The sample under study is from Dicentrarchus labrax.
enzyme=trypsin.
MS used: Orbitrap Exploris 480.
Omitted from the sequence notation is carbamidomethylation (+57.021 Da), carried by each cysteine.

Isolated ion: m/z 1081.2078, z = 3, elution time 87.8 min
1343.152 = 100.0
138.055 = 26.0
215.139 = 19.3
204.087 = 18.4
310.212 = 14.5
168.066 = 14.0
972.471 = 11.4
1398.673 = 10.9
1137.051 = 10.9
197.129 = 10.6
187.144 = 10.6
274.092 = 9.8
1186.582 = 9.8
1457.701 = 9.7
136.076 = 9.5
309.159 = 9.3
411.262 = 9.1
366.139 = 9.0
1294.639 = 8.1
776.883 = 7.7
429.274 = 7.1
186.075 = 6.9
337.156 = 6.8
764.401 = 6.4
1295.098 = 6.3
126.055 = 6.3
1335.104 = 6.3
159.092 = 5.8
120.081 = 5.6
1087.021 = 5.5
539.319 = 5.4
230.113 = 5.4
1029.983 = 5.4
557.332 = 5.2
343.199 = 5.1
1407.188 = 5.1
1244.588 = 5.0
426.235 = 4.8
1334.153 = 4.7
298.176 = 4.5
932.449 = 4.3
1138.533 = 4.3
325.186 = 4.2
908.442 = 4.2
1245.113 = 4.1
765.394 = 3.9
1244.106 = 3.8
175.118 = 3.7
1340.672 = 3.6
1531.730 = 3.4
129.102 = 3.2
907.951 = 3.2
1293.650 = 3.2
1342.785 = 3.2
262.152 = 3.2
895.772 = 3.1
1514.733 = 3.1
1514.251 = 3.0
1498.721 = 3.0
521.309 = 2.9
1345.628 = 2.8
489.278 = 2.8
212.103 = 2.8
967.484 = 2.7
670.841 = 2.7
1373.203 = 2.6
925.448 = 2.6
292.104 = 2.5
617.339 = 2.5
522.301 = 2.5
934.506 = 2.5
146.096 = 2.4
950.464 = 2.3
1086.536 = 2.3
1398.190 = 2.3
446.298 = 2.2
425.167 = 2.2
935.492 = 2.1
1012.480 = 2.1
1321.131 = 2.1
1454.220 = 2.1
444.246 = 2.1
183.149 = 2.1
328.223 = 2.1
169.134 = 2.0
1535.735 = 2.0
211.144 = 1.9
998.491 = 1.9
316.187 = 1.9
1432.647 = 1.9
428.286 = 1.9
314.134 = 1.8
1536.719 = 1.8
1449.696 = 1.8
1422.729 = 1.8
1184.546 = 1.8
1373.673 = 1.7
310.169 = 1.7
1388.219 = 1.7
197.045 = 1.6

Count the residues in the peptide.
It contains 29 residues.

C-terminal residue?
Residue: arginine (R).

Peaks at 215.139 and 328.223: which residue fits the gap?
gap=113.084; residue=leucine or isoleucine (L/I); residue mass=113.084

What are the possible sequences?
LTLTQPTDVTLDEYVPDRLLCTGGSSAYR [99%]

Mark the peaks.
175.118 y1 | 1340.672 y12 | 670.841 y12^2 | 776.883 y14^2 | 907.951 y16^2 | 972.471 y17^2 | 1029.983 y18^2 | 1086.536 y19^2 | 1137.051 y20^2 | 1186.582 y21^2 | 1244.106 y22^2 | 1294.639 y23^2 | 1343.152 y24^2 | 1407.188 y25^2 | 1457.701 y26^2 | 1514.251 y27^2 | 215.139 b2 | 328.223 b3 | 429.274 b4 | 557.332 b5 | 1373.673 b25^2 | 1535.735 y14-NH3 | 1334.153 y24-H2O^2 | 1398.190 y25-H2O^2 | 1398.673 y25-NH3^2 | 197.129 b2-H2O | 310.212 b3-H2O | 411.262 b4-H2O | 539.319 b5-H2O | 187.144 a2 | 212.103 int. TQ-H2O | 230.113 int. TQ | 298.176 int. TLT-H2O | 314.134 int. PTD | 316.187 int. TLT | 325.186 int. LTQ-H2O | 343.199 int. LTQ | 444.246 int. TLTQ | 136.076 imm. Y